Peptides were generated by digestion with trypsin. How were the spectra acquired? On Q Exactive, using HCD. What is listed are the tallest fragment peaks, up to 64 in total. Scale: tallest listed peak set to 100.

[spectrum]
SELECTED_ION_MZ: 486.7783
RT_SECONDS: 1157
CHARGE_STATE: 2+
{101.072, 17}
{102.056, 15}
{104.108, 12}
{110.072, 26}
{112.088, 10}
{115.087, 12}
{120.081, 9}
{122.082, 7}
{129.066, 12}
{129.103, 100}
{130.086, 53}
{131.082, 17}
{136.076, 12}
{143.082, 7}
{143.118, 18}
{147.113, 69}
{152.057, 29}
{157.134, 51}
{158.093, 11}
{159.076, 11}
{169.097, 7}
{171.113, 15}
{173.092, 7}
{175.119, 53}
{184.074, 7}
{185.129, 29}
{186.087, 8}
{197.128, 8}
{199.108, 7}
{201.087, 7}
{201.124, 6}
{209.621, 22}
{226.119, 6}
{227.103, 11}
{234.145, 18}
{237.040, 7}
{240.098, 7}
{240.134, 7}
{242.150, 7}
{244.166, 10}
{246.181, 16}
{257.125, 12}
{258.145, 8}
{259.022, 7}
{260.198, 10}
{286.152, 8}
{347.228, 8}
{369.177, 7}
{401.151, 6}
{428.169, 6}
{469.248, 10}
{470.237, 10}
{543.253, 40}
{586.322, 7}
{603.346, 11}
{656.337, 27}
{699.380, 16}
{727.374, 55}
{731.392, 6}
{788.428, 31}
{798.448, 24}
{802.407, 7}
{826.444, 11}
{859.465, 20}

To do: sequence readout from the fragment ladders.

Neutral precursor mass: 971.542 Da, from m/z 486.7783 at charge 2+.

The y series goes from the C-terminus, and its starting value is water plus a proton (19.018):
y1 147.113: +128.095 = K
y2 234.145: +87.032 = S
y3 347.228: +113.083 = L/I
y5 603.346: +256.118 = a mass that would fit Q + Q
y7 788.428: +185.082 = perhaps A + N, or G + Q (order unknown)
y8 859.465: +71.037 = A
Beyond the last y ion, up to the whole peptide (MH+): 113.08 = L/I

b ladder as read from the N-terminus, with a proton (1.007) as the base:
b2 185.129: +184.122 = perhaps A + L/I (order unknown)
b3 242.150: +57.021 = G
b? 826.444: +584.294 = residues left unassigned
What is left from the last b ion to MH+ less water: 128.09 = K

Across the two ladders, b 242.150 to the complement of y 603.346: 128.06 = Q

What the steps support is LAGQ<256.118>LSK; they leave the rest open. L = Leu or Ile.

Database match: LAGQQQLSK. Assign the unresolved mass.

The gap of 256.118 is QQ, calculated 256.117.
Peptide mass: 971.540 Da (calculated).

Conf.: 0.99
Peak identities: 147.113: y1, 234.145: y2, 347.228: y3, 603.346: y5, 788.428: y7, 859.465: y8, 185.129: b2, 242.150: b3, 826.444: b8, 129.103: y1-H2O, 130.086: y1-NH3, 586.322: y5-NH3, 157.134: a2, 798.448: a8, 257.125: int. AGQ, 101.072: Q immonium